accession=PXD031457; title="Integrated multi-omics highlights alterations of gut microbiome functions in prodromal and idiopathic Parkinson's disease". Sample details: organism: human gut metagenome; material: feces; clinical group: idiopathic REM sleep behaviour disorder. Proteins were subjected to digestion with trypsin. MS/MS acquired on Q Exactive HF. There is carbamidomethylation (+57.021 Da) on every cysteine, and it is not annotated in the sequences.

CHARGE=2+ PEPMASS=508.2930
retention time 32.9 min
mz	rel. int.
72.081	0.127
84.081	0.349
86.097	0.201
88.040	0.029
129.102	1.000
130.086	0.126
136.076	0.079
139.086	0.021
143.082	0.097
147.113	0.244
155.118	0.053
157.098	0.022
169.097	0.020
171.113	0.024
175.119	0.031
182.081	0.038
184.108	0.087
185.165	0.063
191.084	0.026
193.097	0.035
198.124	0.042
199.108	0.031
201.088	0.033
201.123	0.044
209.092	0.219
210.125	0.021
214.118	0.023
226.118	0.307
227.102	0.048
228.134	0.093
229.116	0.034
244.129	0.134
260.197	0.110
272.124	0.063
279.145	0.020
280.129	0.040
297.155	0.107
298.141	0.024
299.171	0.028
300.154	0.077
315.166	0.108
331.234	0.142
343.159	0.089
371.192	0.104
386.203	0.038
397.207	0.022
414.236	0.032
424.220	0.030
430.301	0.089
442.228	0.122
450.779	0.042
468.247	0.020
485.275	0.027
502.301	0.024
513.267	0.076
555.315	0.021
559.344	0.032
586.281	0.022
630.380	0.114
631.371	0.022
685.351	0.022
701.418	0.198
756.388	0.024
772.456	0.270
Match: DKAAAEVALK - very high, 99%
Mods: none | Elemental formula: C44H78N12O15 | Mass error: +0.5 ppm | Share of listed intensity explained: 77% | Cleavages seen: 9 of 9 | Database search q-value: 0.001 | Stretches of unproven order: none
What each peak is: 72.081 = Imm-V, 84.081 = Imm-K-NH3, 86.097 = Imm-L/I, 88.040 = a1, 129.102 = y1-H2O, 130.086 = y1-NH3, 143.082 = internal AA, 147.113 = y1, 171.113 = internal VA, 201.088 = internal AE, 201.123 = internal EV-CO, 214.118 = internal AAA, 226.118 = b2-H2O, 227.102 = b2-NH3, 229.116 = internal EV, 244.129 = b2, 260.197 = y2, 272.124 = internal AAE, 297.155 = b3-H2O, 298.141 = b3-NH3, 300.154 = internal AEV, 315.166 = b3, 331.234 = y3, 343.159 = internal AAAE, 371.192 = internal AAEV, 386.203 = b4, 430.301 = y4, 450.779 = y9^2+, 559.344 = y5, 586.281 = b6, 630.380 = y6, 685.351 = b7, 701.418 = y7, 756.388 = b8, 772.456 = y8